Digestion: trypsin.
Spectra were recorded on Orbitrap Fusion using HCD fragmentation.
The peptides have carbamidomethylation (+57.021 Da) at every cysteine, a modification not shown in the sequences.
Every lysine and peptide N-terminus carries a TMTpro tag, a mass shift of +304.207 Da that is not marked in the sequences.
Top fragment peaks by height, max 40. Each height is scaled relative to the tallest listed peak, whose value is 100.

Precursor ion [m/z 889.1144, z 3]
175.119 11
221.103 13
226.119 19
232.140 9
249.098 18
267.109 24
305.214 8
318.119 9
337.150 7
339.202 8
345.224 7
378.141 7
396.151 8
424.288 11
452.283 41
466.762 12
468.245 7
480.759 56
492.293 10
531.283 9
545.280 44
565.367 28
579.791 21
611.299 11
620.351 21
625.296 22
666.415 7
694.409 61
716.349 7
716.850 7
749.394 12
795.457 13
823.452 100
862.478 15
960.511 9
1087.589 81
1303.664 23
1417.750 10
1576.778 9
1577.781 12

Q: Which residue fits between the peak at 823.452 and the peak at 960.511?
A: The peaks are 137.059 apart, matching histidine (H) with residue mass 137.059.

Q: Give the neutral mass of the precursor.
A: 2664.321 Da, where the mass equals 3 times (m/z − 1.00728).

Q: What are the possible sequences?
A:
1. FLEEHECLSEPQLEQFLGR (99%)

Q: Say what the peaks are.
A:
y1: 175.119
y2: 232.140
y3: 345.224
y4: 492.293
y5: 620.351
y6: 749.394
y7: 862.478
y9: 1087.589
y11: 1303.664
y13: 1576.778
b1: 452.283
b2: 565.367
b3: 694.409
b4: 823.452
b5: 960.511
b5++: 480.759
b6++: 545.280
b7++: 625.296
b9-H2O++: 716.349
a1: 424.288
a3: 666.415
a4: 795.457
internal PQ: 226.119
internal EH-H2O: 249.098
internal EH: 267.109
internal PQL: 339.202
internal EEH-H2O: 378.141
internal EEH: 396.151
internal EPQL: 468.245
whole tag: 305.214
b9-H2O++ M+1: 716.850
y13 M+1: 1577.781

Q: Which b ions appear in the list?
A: b1, b2, b3, b4, b5, b6 and b7.

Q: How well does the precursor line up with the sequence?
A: The m/z should be 889.1132 in theory, so the error is +1.3 ppm.

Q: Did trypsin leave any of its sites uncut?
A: None.